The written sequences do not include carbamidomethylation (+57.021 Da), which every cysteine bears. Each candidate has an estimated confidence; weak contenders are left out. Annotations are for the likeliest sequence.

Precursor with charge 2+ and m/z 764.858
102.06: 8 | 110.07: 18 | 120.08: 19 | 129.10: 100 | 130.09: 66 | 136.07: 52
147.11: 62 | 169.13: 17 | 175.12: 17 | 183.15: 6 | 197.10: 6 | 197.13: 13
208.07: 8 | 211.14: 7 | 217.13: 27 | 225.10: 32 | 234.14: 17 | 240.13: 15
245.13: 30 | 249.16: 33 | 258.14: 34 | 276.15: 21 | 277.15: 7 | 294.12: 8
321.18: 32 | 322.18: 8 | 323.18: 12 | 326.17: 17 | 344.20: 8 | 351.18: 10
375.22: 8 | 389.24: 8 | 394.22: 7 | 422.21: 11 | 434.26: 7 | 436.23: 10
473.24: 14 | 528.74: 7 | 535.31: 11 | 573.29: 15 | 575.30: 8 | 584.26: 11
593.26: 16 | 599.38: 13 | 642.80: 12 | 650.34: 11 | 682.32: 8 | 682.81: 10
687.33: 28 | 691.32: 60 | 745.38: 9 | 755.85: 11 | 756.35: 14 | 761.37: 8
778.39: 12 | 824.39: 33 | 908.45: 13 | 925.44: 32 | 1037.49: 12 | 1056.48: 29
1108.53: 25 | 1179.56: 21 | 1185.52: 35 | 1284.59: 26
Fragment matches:
175.12 y1 +R
322.18 y2 +F
436.23 y3 +N
573.29 y4 +H
687.33 y5 +N
824.39 y6 +H
925.44 y7 +T
1056.48 y8 +M
528.74 y8(2+)
1185.52 y9 +E
593.26 y9(2+)
1284.59 y10 +V
642.80 y10(2+)
691.32 y11(2+) +P
245.13 b2 +FP
344.20 b3 +V
473.24 b4 +E
584.26 y9-H2O(2+)
682.32 y11-H2O(2+)
682.81 y11-NH3(2+)
217.13 a2
755.85 prec-H2O(2+)
326.17 int(PVE)
102.06 immonium E
110.07 immonium H
120.08 immonium F
756.35 prec-H2O(2+) iso1
Best candidate: FPVEMTHNHNFR, 0.99
Mods: none
Monoisotopic mass: 1527.7041 Da
Matched intensity: 41%
Bonds covered: 11 of 11
Taxon: Homo sapiens
Probably co-isolated: VGGHAAEYGAEALER (2+, m/z 765.37): b4 351.18, b5 422.21, y7 745.38, y8 908.45, y9 1037.49, y10 1108.53, y11 1179.56

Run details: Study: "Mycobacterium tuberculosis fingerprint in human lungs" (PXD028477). Species in the dataset: Homo sapiens and Mycobacterium tuberculosis H37Rv. Proof-of-concept study testing whether pulmonary tuberculosis can be diagnosed from exhaled breath condensate (EBC) by detecting Mycobacterium tuberculosis lipids, lipoarabinomannan and proteins. Label-free proteomics compared individual EBCs from smear-positive adult TB patients and culture- or smear-positive children with healthy adults, healthy children and adults with bacterial pneumonia, and followed some children during anti-TB treatment. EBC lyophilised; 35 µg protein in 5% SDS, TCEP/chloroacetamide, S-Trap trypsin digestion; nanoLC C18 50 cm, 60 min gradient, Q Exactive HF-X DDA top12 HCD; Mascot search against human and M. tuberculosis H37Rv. The sample: material: exhaled breath condensate; extract: total protein, trypsin digest. The peptides result from digestion with trypsin. The mass spectrometer used for acquisition was Q Exactive HF-X.